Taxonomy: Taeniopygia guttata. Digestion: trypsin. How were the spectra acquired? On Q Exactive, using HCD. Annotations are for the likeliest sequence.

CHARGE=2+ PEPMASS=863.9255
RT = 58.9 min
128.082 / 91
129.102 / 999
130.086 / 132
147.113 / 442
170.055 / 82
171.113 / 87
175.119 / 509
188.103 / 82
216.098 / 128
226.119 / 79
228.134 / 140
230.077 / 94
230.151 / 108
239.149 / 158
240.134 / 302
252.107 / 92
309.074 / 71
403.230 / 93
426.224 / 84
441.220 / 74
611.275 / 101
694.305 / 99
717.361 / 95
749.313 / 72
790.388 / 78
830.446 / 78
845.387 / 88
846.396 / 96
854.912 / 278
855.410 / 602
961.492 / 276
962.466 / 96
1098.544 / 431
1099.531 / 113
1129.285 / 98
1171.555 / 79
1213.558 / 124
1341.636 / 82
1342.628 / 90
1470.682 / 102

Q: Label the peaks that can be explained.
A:
- prec-NH3++, 855.41
- y1+, 175.12
- y8+, 1098.54
- b2-NH3+, 240.13
- prec-H2O++, 854.91
- y7+, 961.49
- b2-H2O+, 239.15
- y9+, 1213.56
- y11+, 1470.68
- b5-H2O+, 611.28
- y5+, 717.36
- y3+, 403.23
- y10+ 13C, 1342.63
- y10+, 1341.64
- y6+, 830.45
- b6-NH3+, 749.31

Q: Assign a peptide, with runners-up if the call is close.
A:
#1 QKEQDHMIQWVER | probable, 90%

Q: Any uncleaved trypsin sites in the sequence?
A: The sequence shows 1: after K2.